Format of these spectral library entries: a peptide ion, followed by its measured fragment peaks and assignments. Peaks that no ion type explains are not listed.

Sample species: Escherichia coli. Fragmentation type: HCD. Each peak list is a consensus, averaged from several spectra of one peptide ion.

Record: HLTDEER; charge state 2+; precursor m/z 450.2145
74.061	2	imm(T)
84.045	2	imm(E-H2O)
86.097	6	imm(L/I)
102.055	2	imm(E)
110.072	100	imm(H)
112.087	3	imm(R-NH3)
158.092	3	y1-NH3
175.119	17	y1
217.082	1	TD internal
223.155	44	a2
251.150	32	b2
287.135	2	y2-NH3
304.161	16	y2
346.124	1	TDE internal
433.204	14	y3
441.209	4	precursor-H2O^2
467.225	2	b4
548.230	3	y4
596.268	1	b5
631.269	2	y5-H2O
632.253	1	y5-NH3
649.278	34	y5
744.351	2	y6-H2O
762.361	21	y6
Posterior probability: 99%

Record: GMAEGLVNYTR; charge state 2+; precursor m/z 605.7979
84.045	9	imm(E-H2O)
86.097	32	imm(L/I)
102.055	11	imm(E)
104.053	10	imm(M)
136.076	15	imm(Y)
143.118	18	GL-CO internal
159.076	5	EG-CO internal
161.074	85	a2
171.113	8	GL internal
173.092	26	AE-CO internal
175.119	28	y1
187.071	6	EG internal
189.069	93	b2
201.087	41	AE internal
214.118	4	VN internal
258.108	24	AEG internal
259.140	6	y2-NH3
260.106	38	b3
276.167	12	y2
300.155	4	EGL internal
327.202	11	LVN internal
439.229	14	y3
536.247	7	y4-NH3
553.272	53	y4
652.340	68	y5
765.424	20	y6
822.446	100	y7
933.480	6	y8-H2O
951.488	39	y8
1022.526	35	y9
Posterior probability: 99%

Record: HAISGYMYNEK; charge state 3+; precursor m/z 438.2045
102.055	8	imm(E)
104.053	40	imm(M)
110.072	31	imm(H)
129.102	24	y1-H2O
130.086	14	y1-NH3
136.076	100	imm(Y)
147.113	20	y1
181.109	7	a2
201.123	7	IS internal
209.103	23	b2
244.093	5	NE internal
258.145	16	y2-H2O
276.155	13	y2
278.113	8	YN internal
304.177	8	b3-H2O
322.187	6	b3
373.171	7	y3-NH3
390.198	15	y3
391.206	5	b4-H2O
448.229	10	b5-H2O
466.241	21	b5
553.261	30	y4
601.309	8	a6
629.303	13	b6
684.301	14	y5
Posterior probability: 99%